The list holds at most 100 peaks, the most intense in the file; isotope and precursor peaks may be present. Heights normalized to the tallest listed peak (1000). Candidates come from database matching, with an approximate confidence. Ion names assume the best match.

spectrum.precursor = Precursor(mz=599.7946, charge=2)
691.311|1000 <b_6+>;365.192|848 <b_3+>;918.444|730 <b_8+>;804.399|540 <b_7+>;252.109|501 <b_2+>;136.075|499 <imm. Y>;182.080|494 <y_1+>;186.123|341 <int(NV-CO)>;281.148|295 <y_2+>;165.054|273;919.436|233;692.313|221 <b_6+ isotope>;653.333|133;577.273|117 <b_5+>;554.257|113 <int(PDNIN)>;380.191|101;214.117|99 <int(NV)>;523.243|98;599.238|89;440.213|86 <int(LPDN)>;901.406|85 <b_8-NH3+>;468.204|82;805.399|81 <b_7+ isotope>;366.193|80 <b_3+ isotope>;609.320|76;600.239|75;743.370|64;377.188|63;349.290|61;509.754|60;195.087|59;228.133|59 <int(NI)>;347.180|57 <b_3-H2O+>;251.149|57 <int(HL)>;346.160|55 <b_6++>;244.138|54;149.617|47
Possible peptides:
1) NHLPDNINVY [almost certain, 99%]
Mods: none | Elemental formula: C53H79N15O17 | Mass error: -2.7 ppm | Explained intensity: 80% | Backbone bonds with an ion: 7 of 9 | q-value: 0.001 | Precursor neutral mass: 1197.575 Da | Termini: one end was not made by the enzyme | Residues whose order the peaks leave open: N1-H2, P4-D5

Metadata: Peptides were generated by digestion with chymotrypsin. MS2 spectra: HCD, acquired on Q Exactive.